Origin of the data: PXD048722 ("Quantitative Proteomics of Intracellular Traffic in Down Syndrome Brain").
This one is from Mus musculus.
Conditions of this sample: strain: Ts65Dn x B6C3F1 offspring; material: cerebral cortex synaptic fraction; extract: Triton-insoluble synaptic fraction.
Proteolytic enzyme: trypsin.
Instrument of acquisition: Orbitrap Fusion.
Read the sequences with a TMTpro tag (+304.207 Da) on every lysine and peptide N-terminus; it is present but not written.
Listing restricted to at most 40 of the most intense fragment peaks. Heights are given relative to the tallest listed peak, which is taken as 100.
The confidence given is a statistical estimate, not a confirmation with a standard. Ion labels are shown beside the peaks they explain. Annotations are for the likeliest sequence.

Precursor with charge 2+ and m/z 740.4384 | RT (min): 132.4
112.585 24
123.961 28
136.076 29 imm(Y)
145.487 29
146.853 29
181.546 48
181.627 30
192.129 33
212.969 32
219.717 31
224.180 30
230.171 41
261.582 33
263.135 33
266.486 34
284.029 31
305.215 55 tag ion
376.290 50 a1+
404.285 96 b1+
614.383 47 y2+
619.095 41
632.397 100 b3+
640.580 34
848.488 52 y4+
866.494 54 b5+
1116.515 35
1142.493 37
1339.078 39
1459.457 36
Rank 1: VLDYAYK, fairly confident
Mods: only the fixed ones
Chemical formula: C58[13C]14H112N10[15N]4O18
Theoretical neutral mass: 1478.8630 Da
Precursor error: -0.5 ppm
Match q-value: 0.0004
Precursor neutral mass: 1478.862 Da